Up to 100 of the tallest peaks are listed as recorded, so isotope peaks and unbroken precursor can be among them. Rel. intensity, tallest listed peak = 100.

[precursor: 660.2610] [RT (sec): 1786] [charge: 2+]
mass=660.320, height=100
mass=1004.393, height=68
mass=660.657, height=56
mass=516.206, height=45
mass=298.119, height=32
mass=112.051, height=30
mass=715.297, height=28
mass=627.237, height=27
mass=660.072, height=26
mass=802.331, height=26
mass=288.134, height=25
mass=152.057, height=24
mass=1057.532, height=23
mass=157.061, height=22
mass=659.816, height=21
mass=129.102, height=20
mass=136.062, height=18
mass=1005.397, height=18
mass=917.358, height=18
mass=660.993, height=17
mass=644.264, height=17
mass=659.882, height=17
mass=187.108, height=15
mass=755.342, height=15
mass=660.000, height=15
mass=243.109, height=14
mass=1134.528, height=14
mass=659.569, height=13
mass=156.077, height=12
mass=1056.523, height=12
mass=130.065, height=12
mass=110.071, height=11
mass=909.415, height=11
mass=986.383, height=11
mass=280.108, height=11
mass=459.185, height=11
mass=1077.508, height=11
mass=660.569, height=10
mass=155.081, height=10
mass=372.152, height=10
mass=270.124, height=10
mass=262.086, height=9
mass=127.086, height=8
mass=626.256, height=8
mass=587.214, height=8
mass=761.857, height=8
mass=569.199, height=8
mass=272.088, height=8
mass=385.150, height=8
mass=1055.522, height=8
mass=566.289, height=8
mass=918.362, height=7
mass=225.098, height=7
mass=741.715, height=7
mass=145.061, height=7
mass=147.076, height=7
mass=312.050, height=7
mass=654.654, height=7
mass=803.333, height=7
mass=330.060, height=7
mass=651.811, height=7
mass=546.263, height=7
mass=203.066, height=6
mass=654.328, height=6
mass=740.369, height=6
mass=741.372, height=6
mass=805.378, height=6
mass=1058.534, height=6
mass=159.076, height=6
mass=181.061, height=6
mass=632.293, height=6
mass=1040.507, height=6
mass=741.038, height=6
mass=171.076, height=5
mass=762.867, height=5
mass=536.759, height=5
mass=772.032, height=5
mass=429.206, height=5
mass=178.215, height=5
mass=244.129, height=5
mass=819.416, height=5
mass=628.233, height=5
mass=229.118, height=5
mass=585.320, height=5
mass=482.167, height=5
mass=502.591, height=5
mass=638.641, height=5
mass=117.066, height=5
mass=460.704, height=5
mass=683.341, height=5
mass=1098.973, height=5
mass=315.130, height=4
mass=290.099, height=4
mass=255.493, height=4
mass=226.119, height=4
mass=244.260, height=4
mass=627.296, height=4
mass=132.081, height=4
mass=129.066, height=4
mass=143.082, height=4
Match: EWSDSAQGSESH [almost certain, 99%]
Modifications: none
Monoisotopic mass: 1318.5062 Da
Mass error: +1.0 ppm
Share of listed intensity explained: 34%
From protein: HLA class I histocompatibility antigen, alpha chain E (HLA-E, P13747)
Location: 345-356
Organism: Homo sapiens
Precursor neutral mass: 1318.507 Da
Order not shown by the fragments: E1-W2
Peak identities: {"156.077": "y(1)", "243.109": "y(2)", "372.152": "y(3)", "459.185": "y(4)", "516.206": "y(5)", "644.264": "y(6)", "715.297": "y(7)", "802.331": "y(8)", "917.358": "y(9)", "1004.393": "y(10)", "225.098": "y(2)-H2O", "626.256": "y(6)-H2O", "627.237": "y(6)-NH3", "986.383": "y(10)-H2O", "298.119": "b(2)-H2O", "385.150": "b(3)-H2O", "587.214": "b(5)-H2O", "288.134": "a(2)", "272.088": "internal SDS-H2O", "290.099": "internal SDS", "110.071": "imm(H)", "803.333": "y(8) 13C", "918.362": "y(9) 13C", "1005.397": "y(10) 13C"}

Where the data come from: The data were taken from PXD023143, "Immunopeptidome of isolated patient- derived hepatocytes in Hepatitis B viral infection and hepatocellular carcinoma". The sample derives from Homo sapiens. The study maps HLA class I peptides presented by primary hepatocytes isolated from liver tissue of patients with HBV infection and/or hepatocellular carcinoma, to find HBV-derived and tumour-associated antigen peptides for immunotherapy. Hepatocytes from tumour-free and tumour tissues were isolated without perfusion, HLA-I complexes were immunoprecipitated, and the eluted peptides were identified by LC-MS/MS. Experimental condition: extract: HLA-I bound peptides (immunoprecipitation). No protease was added before measurement. Peptides were fragmented with HCD and the spectra were recorded on Orbitrap Fusion Lumos.